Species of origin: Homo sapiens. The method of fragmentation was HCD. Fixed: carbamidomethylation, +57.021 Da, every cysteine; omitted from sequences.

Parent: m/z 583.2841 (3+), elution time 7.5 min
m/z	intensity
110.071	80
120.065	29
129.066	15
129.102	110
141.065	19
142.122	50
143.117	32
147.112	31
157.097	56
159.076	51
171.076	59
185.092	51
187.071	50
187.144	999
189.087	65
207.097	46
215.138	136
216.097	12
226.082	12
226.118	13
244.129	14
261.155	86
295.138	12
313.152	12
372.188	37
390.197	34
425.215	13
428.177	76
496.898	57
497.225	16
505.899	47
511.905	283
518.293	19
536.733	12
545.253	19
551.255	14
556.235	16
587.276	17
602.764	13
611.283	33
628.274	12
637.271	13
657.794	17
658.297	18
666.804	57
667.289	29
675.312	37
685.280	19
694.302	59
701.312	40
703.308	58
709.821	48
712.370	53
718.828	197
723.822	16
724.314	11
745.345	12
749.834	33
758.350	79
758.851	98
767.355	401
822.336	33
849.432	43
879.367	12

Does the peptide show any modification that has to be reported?
Modifications to report: none.

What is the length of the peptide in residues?
Its length is 15 residues.

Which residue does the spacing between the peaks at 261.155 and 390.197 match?
They sit 129.042 apart, and that matches glutamate (E) (residue mass 129.043).

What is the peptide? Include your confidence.
TIPSQDQEHGHKENK (0.99)

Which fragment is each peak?
110.071 (immonium H), 129.102 (y1-H2O), 147.112 (y1), 157.097 (int(PS-CO)), 185.092 (int(PS)), 187.144 (a2), 215.138 (b2), 216.097 (int(SQ)), 244.129 (y2-NH3), 261.155 (y2), 295.138 (int(PSQ-H2O)), 313.152 (int(PSQ)), 372.188 (y3-H2O), 390.197 (y3), 425.215 (y7²⁺), 428.177 (int(PSQD)), 511.905 (y13³⁺), 518.293 (y4), 545.253 (y9-NH3²⁺), 556.235 (int(PSQDQ)), 602.764 (y10-NH3²⁺), 611.283 (y10²⁺), 666.804 (y11-NH3²⁺), 675.312 (y11²⁺), 685.280 (int(PSQDQE)), 709.821 (y12-H2O²⁺), 712.370 (y6), 718.828 (y12²⁺), 758.350 (y13-H2O²⁺), 758.851 (y13-H2O²⁺+i), 767.355 (y13²⁺), 849.432 (y7)